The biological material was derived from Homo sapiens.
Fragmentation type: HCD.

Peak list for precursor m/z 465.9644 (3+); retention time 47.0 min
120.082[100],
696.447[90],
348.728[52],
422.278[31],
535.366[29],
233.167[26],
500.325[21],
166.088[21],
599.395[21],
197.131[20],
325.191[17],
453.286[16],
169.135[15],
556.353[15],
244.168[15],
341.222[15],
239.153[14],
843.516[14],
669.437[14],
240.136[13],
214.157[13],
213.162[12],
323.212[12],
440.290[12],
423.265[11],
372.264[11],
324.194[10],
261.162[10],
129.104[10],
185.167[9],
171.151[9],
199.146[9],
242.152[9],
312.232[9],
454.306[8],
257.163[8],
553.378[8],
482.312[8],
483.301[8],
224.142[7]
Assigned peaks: y2 +PK 244.17, y3 +K 372.26, y4 +Q 500.33, y5 +V 599.40, y6 +P 696.45, y6 2+ 348.73, y7 +F 843.52, b2 +QL 242.15, b3 +V 341.22, b4 +V 440.29, b5 +L 553.38, y1-H2O 129.10, y4-H2O 482.31, y4-NH3 483.30, b2-H2O 224.14, b3-H2O 323.21, b3-NH3 324.19, b4-H2O 422.28, b4-NH3 423.27, b5-H2O 535.37, a2 214.16, int. PV-CO 169.14, int. VV-CO 171.15, int. LV-CO 185.17, int. PV 197.13, int. VV 199.15, int. LV 213.16, int. LF-CO 233.17, int. QK 257.16, int. LF 261.16, int. LVV 312.23, int. PVQ 325.19, int. PVQK 453.29, immonium F 120.08
Ranked matches: {"QLVVLFPVQKPK": "99%"}
PTMs: none | Molecular formula: C68H114N16O15 | Calculated monoisotopic mass: 1394.8650 Da | Precursor mass error: +4.6 ppm | Source protein: Proline-rich acidic protein 1 (PRAP1, Q96NZ9) | Protein positions: 58-69 | Protein's organism: Homo sapiens | Observed mass: 1394.871 Da